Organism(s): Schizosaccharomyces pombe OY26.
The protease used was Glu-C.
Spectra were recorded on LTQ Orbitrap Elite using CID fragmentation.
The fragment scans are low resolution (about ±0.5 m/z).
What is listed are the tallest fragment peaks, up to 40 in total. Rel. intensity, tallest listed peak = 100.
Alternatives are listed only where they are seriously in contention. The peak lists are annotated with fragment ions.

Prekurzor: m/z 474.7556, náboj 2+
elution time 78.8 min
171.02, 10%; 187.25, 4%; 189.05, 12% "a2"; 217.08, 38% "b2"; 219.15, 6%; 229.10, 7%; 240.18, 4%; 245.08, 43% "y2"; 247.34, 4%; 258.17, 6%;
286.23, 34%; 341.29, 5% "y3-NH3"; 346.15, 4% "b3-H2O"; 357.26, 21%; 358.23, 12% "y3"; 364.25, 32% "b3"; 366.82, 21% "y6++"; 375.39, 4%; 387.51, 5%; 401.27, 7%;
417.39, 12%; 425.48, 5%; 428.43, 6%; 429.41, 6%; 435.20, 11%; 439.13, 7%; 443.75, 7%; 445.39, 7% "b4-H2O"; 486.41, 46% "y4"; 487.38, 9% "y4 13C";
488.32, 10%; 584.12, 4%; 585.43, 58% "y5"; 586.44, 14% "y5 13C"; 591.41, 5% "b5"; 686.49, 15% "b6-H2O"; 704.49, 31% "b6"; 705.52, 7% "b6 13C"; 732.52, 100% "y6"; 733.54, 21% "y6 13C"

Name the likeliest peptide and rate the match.
TDFVKLPE
Posterior probability: 99%

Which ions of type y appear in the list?
y2, y3, y4, y5 and y6.

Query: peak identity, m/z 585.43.
The peak at m/z 585.43 is y5: the last 5 residues (VKLPE), charge 1+.

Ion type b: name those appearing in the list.
b2, b3, b5 and b6.